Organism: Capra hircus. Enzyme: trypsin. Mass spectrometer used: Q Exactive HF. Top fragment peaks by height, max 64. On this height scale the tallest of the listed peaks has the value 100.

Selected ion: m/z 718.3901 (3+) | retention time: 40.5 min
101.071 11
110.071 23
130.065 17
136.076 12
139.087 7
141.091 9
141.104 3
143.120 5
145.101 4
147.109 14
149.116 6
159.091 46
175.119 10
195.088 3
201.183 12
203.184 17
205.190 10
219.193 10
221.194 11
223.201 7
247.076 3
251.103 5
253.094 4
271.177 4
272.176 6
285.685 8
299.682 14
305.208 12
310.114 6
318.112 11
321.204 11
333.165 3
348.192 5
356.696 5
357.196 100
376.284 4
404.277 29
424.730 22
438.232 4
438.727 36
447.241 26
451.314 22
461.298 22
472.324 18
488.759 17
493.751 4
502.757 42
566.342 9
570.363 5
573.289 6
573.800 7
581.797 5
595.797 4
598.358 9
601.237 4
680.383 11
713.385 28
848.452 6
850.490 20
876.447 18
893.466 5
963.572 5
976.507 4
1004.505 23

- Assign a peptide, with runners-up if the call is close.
  [+304.2054]-VGHDYQWIGLNDK[+304.2054] [99%]

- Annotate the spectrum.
  * 101.071 = imm(Q)
* 110.071 = imm(H)
* 136.076 = imm(Y)
* 159.091 = imm(W)
* 195.088 = int. GH
* 253.094 = int. HD
* 299.682 = b3(2+)
* 305.208 = intact tag
* 310.114 = int. GHD
* 348.192 = b4-H2O(2+)
* 357.196 = b4(2+)
* 376.284 = a1
* 404.277 = b1
* 438.727 = b5(2+)
* 451.314 = y1
* 461.298 = b2
* 493.751 = b6-H2O(2+)
* 502.757 = b6(2+)
* 566.342 = y2
* 570.363 = a3
* 595.797 = b7(2+)
* 598.358 = b3
* 680.383 = y3
* 713.385 = b4
* 848.452 = a5
* 850.490 = y5
* 876.447 = b5
* 963.572 = y6
* 976.507 = a6
* 1004.505 = b6

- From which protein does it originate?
  Versican core protein (VCAN, A0A452G645), residues 3200 to 3212 (other genes whose proteins hold it: 1).

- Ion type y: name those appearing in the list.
  y1, y2, y3, y5 and y6.

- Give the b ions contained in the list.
  b1, b2, b3, b4, b5, b6 and b7.

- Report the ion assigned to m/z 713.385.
  Peak at m/z 713.385, assigned b4: the first 4 residues (VGHD), charge 1+.